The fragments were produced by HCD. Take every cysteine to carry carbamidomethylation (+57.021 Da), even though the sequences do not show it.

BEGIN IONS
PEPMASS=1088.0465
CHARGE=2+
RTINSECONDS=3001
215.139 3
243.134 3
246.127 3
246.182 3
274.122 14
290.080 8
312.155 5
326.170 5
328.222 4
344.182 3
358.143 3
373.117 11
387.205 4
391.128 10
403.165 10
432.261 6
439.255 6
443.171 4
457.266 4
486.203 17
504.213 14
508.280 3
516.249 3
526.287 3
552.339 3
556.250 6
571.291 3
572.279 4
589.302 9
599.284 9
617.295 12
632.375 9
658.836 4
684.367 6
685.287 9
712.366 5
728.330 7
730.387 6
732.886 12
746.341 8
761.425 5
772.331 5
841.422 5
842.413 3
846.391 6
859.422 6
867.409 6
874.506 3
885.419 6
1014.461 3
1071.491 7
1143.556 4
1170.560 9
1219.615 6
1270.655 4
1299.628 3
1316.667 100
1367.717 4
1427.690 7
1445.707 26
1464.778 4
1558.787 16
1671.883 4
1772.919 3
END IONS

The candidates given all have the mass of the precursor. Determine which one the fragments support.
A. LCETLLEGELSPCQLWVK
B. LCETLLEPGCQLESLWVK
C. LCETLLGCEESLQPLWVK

B fits best.

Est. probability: 99%
Identified fragments:
215.139 → internal TL
243.134 → internal LE
246.127 → a2
246.182 → y2
274.122 → b2
290.080 → internal CE
326.170 → internal ETL-18
328.222 → internal TLL
344.182 → internal ETL
373.117 → internal CET-18
387.205 → internal SLW
391.128 → internal CET
403.165 → b3
432.261 → y3
443.171 → internal PGCQ
457.266 → internal ETLL
486.203 → b4-18
504.213 → b4
516.249 → internal ESLW
589.302 → a5
599.284 → b5-18
617.295 → b5
632.375 → y5
658.836 → y11^2+
712.366 → b6-18
730.387 → b6
761.425 → y6
841.422 → b7-18
859.422 → b7
874.506 → y7
1219.615 → y10
1299.628 → y11-17
1316.667 → y11
1427.690 → y12-18
1445.707 → y12
1558.787 → y13
1671.883 → y14
1772.919 → y15